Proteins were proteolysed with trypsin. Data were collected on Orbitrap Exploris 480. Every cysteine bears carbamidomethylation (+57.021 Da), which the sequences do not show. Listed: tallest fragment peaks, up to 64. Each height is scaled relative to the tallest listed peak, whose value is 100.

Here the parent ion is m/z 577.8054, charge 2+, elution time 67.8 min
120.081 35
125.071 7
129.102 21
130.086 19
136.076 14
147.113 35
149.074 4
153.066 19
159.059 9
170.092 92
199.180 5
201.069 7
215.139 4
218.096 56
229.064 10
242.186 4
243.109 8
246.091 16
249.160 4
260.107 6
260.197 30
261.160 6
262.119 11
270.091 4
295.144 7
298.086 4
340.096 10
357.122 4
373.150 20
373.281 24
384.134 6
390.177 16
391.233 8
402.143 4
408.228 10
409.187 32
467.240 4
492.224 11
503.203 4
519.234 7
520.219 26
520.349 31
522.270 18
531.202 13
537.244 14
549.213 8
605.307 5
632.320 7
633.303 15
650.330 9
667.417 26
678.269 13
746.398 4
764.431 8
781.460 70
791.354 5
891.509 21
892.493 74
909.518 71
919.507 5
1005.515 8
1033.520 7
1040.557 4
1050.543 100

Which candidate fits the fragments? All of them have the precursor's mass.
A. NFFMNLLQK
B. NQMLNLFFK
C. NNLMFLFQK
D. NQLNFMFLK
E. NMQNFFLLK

NMQNFFLLK, candidate E.

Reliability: 99%
Matched peaks:
892.493  y7-NH3
909.518  y7
781.460  y6
218.096  a2
120.081  imm F
147.113  y1
409.187  int. NFF
520.349  y4
260.197  y2
667.417  y5
373.281  y3
129.102  y1-H2O
130.086  y1-NH3
522.270  int. NFFL
246.091  b2
390.177  int. QNF
537.244  int. QNFF
262.119  int. NF
408.228  int. FFL
229.064  b2-NH3
243.109  int. QN
764.431  y6-NH3
391.233  y6 2+
295.144  int. FF
260.107  int. MQ
261.160  int. FL
1040.557  y8
242.186  y2-H2O
357.122  b3-NH3